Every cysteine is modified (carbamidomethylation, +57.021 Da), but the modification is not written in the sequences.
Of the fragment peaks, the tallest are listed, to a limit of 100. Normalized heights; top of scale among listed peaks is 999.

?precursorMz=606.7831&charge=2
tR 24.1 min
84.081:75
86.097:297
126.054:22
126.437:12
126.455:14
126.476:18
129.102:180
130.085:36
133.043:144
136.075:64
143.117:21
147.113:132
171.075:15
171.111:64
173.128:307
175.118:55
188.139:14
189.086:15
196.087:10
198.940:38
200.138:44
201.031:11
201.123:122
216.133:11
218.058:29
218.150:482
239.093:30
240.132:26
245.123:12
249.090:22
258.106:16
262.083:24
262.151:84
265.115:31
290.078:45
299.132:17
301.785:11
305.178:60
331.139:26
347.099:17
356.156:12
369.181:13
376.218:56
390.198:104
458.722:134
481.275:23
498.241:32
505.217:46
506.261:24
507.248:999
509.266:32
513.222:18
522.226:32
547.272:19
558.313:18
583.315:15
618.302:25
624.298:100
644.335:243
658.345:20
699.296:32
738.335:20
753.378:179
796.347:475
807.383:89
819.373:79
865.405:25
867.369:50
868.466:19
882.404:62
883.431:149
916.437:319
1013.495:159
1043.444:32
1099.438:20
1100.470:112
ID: LGCEFTEASAK
Estimated confidence: 99%
PTMs: only the fixed ones
Elemental formula: C51H81N13O19S
Calculated mass: 1211.5492 Da
Intensity explained: 32%
Bond coverage: 7 of 10
Neutral mass: 1211.552 Da
Fragment matches: 218.150 = y2, 86.097 = Imm-L/I, 129.102 = y1-H2O, 753.378 = y7, 133.043 = Imm-C(cam), 147.113 = y1, 201.123 = y2-NH3, 84.081 = Imm-K-NH3, 171.111 = b2, 882.404 = y8, 305.178 = y3, 376.218 = y4, 200.138 = y2-H2O, 130.085 = y1-NH3, 331.139 = b3, 865.405 = y8-NH3, 143.117 = a2, 513.222 = y9-NH3++, 347.099 = int. GCE

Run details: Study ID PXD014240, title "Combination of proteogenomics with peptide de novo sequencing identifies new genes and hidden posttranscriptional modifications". Species of origin: Sordaria macrospora. Sample details: strain: R19027 (wild type); genotype: wild type; genome: PRJNA391581; material: mycelium; time: 7 days; medium: BMM liquid medium; method: trypsin digestion, pH 8. Digested with trypsin.